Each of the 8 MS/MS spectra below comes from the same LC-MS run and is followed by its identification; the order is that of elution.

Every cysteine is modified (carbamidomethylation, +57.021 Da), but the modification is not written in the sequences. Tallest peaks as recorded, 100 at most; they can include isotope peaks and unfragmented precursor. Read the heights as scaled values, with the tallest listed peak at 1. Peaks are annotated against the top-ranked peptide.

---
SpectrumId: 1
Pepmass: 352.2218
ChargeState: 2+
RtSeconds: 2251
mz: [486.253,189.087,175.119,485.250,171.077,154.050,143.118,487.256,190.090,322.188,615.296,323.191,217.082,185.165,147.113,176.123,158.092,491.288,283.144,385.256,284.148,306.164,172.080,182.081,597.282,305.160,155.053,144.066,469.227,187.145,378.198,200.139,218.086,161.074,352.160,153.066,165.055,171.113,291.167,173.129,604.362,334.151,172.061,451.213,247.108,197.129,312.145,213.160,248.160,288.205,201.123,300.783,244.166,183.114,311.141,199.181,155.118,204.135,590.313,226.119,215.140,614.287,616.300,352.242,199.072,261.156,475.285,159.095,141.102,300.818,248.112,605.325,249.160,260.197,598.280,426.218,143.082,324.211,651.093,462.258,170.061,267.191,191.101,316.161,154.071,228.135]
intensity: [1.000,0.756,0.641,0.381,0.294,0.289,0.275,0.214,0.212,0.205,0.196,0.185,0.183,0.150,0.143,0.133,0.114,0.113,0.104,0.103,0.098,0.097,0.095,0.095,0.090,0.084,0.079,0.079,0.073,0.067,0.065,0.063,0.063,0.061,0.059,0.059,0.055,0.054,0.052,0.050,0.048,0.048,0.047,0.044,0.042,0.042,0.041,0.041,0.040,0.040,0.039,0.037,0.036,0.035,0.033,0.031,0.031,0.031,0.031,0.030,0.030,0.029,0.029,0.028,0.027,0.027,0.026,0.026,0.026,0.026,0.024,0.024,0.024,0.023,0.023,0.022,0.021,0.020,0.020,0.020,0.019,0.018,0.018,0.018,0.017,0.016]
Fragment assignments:
147.113 → y(1)
185.165 → a(2)
204.135 → y(2)
213.160 → b(2)
291.167 → y(3)
378.198 → y(4)
604.362 → y(6)
What it could be:
1) VLISSGK, good, 85%
2) VLLSSGK, speculative, 5%
I/L variants: identical fragment masses.
Monoisotopic mass: 702.4276 Da; Error: +2.1 ppm; Bond coverage: 6 of 6; Measured neutral mass: 702.429 Da; Residues the ladder does not order: none

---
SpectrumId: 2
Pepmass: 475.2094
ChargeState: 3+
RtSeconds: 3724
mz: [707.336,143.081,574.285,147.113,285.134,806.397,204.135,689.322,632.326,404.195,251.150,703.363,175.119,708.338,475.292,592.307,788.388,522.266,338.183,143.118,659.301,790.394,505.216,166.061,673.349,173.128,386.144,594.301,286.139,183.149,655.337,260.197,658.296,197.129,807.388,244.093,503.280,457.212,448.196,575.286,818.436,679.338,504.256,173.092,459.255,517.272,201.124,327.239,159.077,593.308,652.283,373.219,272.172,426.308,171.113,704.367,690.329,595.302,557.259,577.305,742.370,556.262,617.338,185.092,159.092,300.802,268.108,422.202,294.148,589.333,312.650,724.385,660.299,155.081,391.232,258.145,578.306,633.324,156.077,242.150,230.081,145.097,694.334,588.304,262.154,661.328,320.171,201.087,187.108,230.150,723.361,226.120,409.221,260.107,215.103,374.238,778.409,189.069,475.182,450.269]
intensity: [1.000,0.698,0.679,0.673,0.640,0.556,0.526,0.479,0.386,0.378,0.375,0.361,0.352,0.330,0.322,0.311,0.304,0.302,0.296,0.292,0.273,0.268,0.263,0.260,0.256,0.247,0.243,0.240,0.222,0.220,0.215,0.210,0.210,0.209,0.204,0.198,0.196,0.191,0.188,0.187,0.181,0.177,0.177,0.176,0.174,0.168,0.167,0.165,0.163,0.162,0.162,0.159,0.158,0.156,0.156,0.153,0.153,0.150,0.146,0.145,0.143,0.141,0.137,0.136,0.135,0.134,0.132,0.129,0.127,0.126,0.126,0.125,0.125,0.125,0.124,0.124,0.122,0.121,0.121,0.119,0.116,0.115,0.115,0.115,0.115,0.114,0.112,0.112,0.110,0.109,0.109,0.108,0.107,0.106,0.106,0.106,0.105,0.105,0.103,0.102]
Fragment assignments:
147.113 → y(1)
230.150 → y(2)-CH4SO
285.134 → b(2)
286.139 → b(2) isotope
294.148 → y(2)
448.196 → b(3)
457.212 → y(3)
505.216 → b(4)
652.283 → b(5)
658.296 → y(5)
What it could be:
1) FHYGFNSNYM[+15.9949]K, good, 90%
Monoisotopic mass: 1422.6027 Da; Error: +2.6 ppm; Bond coverage: 8 of 10; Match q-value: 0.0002; Measured neutral mass: 1422.606 Da; Residues the ladder does not order: F1-H2, S7-N8
Probable second peptide in the scan: LHSPSLSAEENLK, 3+, precursor 475.58. Ions: b(2) 251.150, y(2) 260.197, b(3) 338.183, y(3) 374.238, y(4) 503.280, b(5) 522.266, y(5) 632.326, y(6) 703.363, y(7) 790.394

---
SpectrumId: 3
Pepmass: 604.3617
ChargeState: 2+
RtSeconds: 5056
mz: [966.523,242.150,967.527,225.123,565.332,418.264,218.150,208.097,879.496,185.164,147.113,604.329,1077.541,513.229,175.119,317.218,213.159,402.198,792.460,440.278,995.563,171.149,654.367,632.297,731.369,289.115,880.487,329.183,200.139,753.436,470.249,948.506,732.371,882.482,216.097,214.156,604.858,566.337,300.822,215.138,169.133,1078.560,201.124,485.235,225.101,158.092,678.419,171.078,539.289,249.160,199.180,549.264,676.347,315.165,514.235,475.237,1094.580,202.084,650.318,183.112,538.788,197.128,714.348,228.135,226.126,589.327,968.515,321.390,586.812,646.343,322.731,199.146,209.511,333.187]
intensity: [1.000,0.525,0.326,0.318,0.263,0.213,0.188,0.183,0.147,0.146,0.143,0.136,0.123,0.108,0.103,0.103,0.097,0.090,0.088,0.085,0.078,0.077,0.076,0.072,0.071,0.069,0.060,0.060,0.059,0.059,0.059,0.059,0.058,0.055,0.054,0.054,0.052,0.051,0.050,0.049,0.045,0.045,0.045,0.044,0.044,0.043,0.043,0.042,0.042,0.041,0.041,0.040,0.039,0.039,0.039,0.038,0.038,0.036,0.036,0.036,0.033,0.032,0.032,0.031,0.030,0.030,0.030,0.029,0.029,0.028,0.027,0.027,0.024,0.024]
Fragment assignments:
158.092 → y(1)-NH3
175.119 → y(1)
185.164 → a(2)
213.159 → b(2)
333.187 → y(3)
470.249 → y(4)
654.367 → y(6)
753.436 → y(7)
882.482 → y(8)
995.563 → y(9)
What it could be:
1) IVLEVALHSAR, good, 90%
Monoisotopic mass: 1206.7085 Da; Error: +0.3 ppm; Bond coverage: 7 of 10; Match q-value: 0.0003; Measured neutral mass: 1206.709 Da; Residues the ladder does not order: I1-V2, A6-L7, S9-A10
Probable second peptide in the scan: LQSSNIFTVAK, 2+, precursor 604.34. Ions: y(1) 147.113, y(2) 218.150, b(2) 242.150, y(3) 317.218, b(3) 329.183, y(4) 418.264, y(5) 565.332, y(6) 678.419, y(7) 792.460, y(8) 879.496, y(9) 966.523, y(10) 1094.580

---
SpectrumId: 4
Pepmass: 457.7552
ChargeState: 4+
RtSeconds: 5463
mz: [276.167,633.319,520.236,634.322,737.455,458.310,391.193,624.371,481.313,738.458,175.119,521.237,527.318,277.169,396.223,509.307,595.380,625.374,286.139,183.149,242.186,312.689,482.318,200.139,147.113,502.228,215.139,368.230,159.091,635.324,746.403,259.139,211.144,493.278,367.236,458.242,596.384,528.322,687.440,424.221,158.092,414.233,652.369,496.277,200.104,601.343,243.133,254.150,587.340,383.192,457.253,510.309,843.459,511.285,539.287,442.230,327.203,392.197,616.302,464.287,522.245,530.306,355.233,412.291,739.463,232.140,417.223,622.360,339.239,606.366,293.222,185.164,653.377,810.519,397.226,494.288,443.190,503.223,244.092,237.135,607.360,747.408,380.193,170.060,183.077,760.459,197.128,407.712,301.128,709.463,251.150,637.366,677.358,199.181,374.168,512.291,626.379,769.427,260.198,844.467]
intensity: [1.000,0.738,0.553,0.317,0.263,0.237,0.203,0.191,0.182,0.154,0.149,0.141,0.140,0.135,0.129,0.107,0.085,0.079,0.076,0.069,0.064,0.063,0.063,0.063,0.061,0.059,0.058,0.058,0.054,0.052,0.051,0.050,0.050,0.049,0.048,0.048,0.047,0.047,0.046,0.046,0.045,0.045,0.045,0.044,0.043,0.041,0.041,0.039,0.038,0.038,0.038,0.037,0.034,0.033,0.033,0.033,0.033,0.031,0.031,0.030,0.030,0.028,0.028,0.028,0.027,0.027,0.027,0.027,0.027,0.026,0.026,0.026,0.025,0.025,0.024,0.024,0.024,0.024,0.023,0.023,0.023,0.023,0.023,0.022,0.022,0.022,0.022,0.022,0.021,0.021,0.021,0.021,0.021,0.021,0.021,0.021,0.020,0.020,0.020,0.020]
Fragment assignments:
147.113 → y(1)
159.091 → imm(W)
183.077 → b(2)-NH3
200.104 → b(2)
443.190 → b(4)
587.340 → y(9)++
760.459 → y(6)
What it could be:
1) AQNELVWNIKDELKK, good, 90%
Monoisotopic mass: 1826.9890 Da; Error: +1.4 ppm; Bond coverage: 5 of 14; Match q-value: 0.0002; Measured neutral mass: 1826.992 Da; Residues the ladder does not order: A1-Q2, N3-E4, L5-V6, W7-I9, K10-K14

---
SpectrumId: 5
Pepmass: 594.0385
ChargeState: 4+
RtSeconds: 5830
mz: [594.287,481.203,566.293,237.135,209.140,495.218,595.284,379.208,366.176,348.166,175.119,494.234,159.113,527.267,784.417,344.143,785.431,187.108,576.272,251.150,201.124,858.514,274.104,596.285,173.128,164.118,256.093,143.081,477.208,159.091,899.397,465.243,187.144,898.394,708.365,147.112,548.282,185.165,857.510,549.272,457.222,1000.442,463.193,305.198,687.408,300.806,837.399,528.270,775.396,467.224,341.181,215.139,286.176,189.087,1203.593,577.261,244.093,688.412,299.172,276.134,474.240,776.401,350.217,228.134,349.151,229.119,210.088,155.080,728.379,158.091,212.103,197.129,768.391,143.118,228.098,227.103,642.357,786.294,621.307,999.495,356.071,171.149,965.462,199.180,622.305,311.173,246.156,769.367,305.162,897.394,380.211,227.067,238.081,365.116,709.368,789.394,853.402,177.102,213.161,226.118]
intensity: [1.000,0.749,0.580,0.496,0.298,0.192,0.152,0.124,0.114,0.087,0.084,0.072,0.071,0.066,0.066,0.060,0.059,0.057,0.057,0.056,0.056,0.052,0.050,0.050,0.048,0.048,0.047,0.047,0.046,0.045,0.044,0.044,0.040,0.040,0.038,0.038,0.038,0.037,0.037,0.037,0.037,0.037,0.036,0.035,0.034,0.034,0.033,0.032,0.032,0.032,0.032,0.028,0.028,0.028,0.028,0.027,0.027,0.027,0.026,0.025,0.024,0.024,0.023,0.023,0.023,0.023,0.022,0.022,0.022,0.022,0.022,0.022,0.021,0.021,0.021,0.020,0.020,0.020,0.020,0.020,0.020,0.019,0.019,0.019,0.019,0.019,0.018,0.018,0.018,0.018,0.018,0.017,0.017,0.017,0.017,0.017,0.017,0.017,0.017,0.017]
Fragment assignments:
143.081 → b(2)
158.091 → y(1)-NH3
175.119 → y(1)
305.162 → y(2)-NH3
379.208 → y(3)
380.211 → y(3) isotope
477.208 → y(4)-NH3
494.234 → y(4)
708.365 → y(6)
709.368 → y(6) isotope
837.399 → y(7)
965.462 → y(8)
What it could be:
1) AAQDSDLVKHEVDQELTDGFR, good, 90%
Monoisotopic mass: 2372.1244 Da; Error: +0.2 ppm; Bond coverage: 7 of 20; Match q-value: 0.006; Measured neutral mass: 2372.125 Da; Residues the ladder does not order: Q3-D13, L16-T17, G19-F20

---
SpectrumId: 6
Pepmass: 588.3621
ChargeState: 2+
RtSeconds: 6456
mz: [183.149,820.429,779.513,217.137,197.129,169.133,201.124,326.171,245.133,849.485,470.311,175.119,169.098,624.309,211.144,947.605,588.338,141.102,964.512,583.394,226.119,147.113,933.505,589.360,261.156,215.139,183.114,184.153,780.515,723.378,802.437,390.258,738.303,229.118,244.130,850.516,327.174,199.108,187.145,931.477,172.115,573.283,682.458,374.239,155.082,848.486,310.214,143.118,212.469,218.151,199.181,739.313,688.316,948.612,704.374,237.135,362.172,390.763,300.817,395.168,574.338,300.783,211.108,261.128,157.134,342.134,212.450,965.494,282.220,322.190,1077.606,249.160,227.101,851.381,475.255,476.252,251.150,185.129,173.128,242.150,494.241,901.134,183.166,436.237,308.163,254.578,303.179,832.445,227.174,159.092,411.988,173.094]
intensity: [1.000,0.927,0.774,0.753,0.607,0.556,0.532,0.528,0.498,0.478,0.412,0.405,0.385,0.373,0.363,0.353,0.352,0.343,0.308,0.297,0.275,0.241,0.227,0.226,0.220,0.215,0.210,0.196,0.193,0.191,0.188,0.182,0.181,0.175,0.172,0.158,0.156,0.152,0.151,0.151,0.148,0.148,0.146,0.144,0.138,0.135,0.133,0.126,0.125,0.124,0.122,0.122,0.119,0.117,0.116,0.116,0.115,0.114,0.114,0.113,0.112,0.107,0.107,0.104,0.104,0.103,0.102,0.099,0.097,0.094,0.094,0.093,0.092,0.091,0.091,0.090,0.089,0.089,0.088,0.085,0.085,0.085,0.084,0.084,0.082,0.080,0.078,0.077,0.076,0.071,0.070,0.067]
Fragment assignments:
175.119 → y(1)
201.124 → a(2)
211.108 → b(2)-H2O
229.118 → b(2)
308.163 → b(3)-H2O
310.214 → int. PVL
326.171 → b(3)
327.174 → b(3) isotope
390.258 → y(7)++
390.763 → y(7)++ isotope
470.311 → y(4)
476.252 → b(5)-H2O
583.394 → y(5)
682.458 → y(6)
779.513 → y(7)
780.515 → y(7) isotope
947.605 → y(9)
948.612 → y(9) isotope
What it could be:
1) EVPAPVLPVVR, firm, 99%
Monoisotopic mass: 1174.7074 Da; Error: +1.9 ppm; Bond coverage: 7 of 10; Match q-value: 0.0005; Measured neutral mass: 1174.710 Da; Residues the ladder does not order: E1-V2, P8-V10

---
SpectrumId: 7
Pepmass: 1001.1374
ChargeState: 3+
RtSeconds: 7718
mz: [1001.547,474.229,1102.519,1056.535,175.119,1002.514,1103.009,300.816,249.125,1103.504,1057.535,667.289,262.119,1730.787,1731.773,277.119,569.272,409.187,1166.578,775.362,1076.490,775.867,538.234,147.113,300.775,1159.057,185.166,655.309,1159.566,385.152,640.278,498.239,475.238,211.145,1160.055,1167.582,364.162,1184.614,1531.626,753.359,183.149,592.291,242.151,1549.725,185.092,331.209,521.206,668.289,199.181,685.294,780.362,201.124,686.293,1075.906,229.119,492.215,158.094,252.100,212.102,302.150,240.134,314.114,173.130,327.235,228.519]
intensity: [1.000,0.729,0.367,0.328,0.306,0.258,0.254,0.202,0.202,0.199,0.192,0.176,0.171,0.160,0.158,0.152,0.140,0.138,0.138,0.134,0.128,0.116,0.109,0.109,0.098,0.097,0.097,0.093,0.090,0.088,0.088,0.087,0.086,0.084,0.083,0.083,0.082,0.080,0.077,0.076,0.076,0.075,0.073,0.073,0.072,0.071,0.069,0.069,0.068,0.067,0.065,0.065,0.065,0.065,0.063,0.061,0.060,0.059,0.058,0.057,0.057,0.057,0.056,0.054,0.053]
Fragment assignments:
158.094 → y(1)-NH3
173.130 → int. LS-CO
175.119 → y(1)
183.149 → int. LP-CO
185.092 → int. PS
201.124 → int. LS
211.145 → int. LP
249.125 → a(2)
262.119 → int. FN
277.119 → b(2)
409.187 → int. FFN
474.229 → y(4)
521.206 → b(4)-NH3
538.234 → b(4)
655.309 → int. PLSNQD
667.289 → b(5)-H2O
668.289 → b(5)-H2O isotope
685.294 → b(5)
775.362 → y(13)++
775.867 → y(13)++ isotope
780.362 → b(6)-H2O
1102.519 → y(19)++
1159.057 → y(20)++
1159.566 → y(20)++ isotope
1549.725 → b(13)
What it could be:
1) EFFNFLPLSNQDPAPIRECHDPSDR, good, 90%
Monoisotopic mass: 3000.3825 Da; Error: +2.6 ppm; Bond coverage: 8 of 24; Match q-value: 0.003; Measured neutral mass: 3000.390 Da; Residues the ladder does not order: E1-F2, F3-N4, P7-D12, A14-D21, P22-D24

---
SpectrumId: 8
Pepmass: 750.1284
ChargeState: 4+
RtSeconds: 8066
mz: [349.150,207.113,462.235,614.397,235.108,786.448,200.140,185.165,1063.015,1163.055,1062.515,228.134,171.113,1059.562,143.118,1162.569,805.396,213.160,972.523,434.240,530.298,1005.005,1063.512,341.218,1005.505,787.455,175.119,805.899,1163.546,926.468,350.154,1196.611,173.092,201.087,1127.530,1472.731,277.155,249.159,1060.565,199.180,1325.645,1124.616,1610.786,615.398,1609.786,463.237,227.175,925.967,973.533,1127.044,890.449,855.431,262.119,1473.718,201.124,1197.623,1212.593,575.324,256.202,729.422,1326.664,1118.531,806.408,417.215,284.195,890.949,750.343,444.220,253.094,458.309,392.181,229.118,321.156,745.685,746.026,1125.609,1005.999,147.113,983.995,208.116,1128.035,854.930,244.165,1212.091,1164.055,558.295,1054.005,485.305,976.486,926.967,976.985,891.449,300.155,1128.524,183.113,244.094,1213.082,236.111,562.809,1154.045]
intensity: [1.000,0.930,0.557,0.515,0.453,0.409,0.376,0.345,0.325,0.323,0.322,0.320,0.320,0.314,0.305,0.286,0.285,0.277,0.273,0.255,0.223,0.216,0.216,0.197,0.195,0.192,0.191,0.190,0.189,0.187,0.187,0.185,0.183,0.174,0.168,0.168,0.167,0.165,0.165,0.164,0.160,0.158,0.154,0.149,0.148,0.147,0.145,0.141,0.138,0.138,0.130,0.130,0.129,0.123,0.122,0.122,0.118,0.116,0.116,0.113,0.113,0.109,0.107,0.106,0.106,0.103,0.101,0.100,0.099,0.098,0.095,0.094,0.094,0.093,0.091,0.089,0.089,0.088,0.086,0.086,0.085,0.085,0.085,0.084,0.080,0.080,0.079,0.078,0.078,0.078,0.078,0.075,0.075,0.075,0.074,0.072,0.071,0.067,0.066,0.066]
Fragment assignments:
143.118 → int. VA-CO
171.113 → int. VA
173.092 → int. TA
175.119 → y(1)
185.165 → int. IV-CO
199.180 → int. LI-CO
200.140 → int. NL-CO
201.087 → int. AE
207.113 → a(2)
208.116 → a(2) isotope
213.160 → int. IV
227.175 → int. LI
228.134 → int. NL
235.108 → b(2)
236.111 → b(2) isotope
262.119 → int. FN
284.195 → int. IVA
300.155 → int. VAE
321.156 → a(3)
341.218 → int. NLI
349.150 → b(3)
350.154 → b(3) isotope
434.240 → a(4)
444.220 → b(4)-H2O
458.309 → y(4)
462.235 → b(4)
463.237 → b(4) isotope
558.295 → b(5)-NH3
575.324 → b(5)
614.397 → y(6)
615.398 → y(6) isotope
729.422 → y(7)
786.448 → y(8)
787.455 → y(8) isotope
805.396 → y(14)++
805.899 → y(14)++ isotope
854.930 → y(15)++
855.431 → y(15)++ isotope
890.449 → y(16)++
890.949 → y(16)++ isotope
891.449 → y(16)++ 2nd isotope
925.967 → y(17)++
926.468 → y(17)++ isotope
926.967 → y(17)++ 2nd isotope
972.523 → y(9)
973.533 → y(9) isotope
976.486 → y(18)++
976.985 → y(18)++ isotope
1005.005 → y(19)++
1005.505 → y(19)++ isotope
1005.999 → y(19)++ 2nd isotope
1054.005 → y(20)-NH3++
1059.562 → y(10)
1060.565 → y(10) isotope
1062.515 → y(20)++
1063.015 → y(20)++ isotope
1063.512 → y(20)++ 2nd isotope
1118.531 → y(21)-NH3++
1127.044 → y(21)++
1196.611 → y(11)
1197.623 → y(11) isotope
1212.091 → y(23)++
1212.593 → y(23)++ isotope
1325.645 → y(12)
1472.731 → y(13)
1609.786 → y(14)
1610.786 → y(14) isotope
What it could be:
1) SFNLIVAEDGTAAVHFEHSWGDGVAVLR, firm, 99%
Monoisotopic mass: 2996.4781 Da; Error: +2.1 ppm; Bond coverage: 22 of 27; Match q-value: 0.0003; Measured neutral mass: 2996.484 Da; Residues the ladder does not order: S1-F2, V6-A7, G23-V24, A25-L27

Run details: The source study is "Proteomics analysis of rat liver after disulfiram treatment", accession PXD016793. Source organism: Rattus norvegicus. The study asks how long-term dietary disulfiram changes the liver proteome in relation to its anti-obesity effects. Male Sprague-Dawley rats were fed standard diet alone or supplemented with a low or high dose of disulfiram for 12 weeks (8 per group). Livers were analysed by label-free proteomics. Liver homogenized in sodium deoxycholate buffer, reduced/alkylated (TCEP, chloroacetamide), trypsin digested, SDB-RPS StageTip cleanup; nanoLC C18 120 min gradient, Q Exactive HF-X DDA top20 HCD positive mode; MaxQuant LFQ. The sample: strain: Sprague-Dawley; material: liver; treatment: disulfiram; dose: 100 mg/kg body weight; medium: standard diet; time: 12 weeks. Proteolytic enzyme: trypsin. The fragmentation method was HCD.